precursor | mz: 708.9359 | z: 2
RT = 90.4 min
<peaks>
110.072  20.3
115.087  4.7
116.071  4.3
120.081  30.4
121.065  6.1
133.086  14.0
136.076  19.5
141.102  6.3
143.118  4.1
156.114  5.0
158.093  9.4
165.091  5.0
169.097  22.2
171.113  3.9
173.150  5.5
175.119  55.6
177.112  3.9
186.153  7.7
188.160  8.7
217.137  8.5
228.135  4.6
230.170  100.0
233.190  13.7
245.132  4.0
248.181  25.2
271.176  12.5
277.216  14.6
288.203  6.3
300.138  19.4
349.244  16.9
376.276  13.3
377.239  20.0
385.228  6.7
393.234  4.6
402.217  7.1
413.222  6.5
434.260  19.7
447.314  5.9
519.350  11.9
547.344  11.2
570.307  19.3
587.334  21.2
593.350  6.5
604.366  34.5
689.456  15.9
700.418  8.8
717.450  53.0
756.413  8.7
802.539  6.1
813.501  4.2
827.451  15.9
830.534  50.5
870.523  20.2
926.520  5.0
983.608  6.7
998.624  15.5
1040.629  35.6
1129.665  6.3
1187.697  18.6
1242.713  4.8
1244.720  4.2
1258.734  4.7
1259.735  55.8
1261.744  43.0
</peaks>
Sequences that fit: {"[+229.1629]-FGLGLLPAMIR": 0.99}
Mods: a TMT 6/10/11-plex tag on the N-terminus | Formula: C64[13C]4H114N15[15N]O14S | Monoisotopic mass: 1415.8526 Da | Precursor error: +3.3 ppm | Matched intensity: 66% | Bond coverage: 9 of 10 | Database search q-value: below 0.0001
Identified fragments: 120.081 imm. F, 141.102 internal PA-CO, 143.118 internal GL-CO, 158.093 y1-NH3, 169.097 internal PA, 171.113 internal GL, 175.119 y1, 217.137 internal MI-CO, 228.135 internal GLG, 230.170 intact tag, 245.132 internal MI, 271.176 y2-NH3, 288.203 y2, 300.138 internal PAM, 349.244 a1, 377.239 b1, 402.217 y3-NH3, 413.222 internal LPAM, 434.260 b2, 519.350 a3, 547.344 b3, 570.307 y5-NH3, 587.334 y5, 604.366 b4, 689.456 a5, 700.418 y6, 717.450 b5, 802.539 a6, 813.501 y7, 830.534 b6, 870.523 y8, 983.608 y9, 998.624 b8, 1040.629 y10, 1129.665 b9

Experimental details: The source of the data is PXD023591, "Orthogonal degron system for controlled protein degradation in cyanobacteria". The sample derives from Synechococcus elongatus PCC 7942 = FACHB-805. Sample conditions: strain: PCC 7942; method: TMT labelling, nanoLC-MS/MS Q Exactive HF-X, HCD DDA; mixed conditions: uninduced, 2 h induced, 4 h induced degron system (3 replicates each). The proteins underwent trypsin digestion.